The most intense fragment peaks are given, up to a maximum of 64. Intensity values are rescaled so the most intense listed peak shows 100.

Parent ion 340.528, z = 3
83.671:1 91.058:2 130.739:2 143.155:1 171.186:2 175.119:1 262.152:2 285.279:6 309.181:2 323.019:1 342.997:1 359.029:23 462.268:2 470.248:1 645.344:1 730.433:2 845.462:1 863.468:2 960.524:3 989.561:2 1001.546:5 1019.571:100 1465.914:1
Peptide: RRSSASISR
Confidence: 90%
PTMs: none
Cleavages seen: 5 of 8
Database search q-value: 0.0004
Protein match: SH2 domain-containing protein 3C (SH2D3C, Q8N5H7)
Location: 33-41
Precursor neutral mass: 1018.562 Da
Peak labels:
175.119 → y1
262.152 → y2
462.268 → y4
470.248 → b4-NH3
645.344 → b6
845.462 → b8
863.468 → y8
1019.571 → prec

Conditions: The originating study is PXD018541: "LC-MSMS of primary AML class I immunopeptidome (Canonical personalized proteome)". Species: Homo sapiens. Sample details: material: xenograft tumor from NSG mouse; clinical group: acute myeloid leukemia; extract: MHC class I peptides. Sample preparation did not include digestion with a protease. These spectra were measured on Q Exactive HF.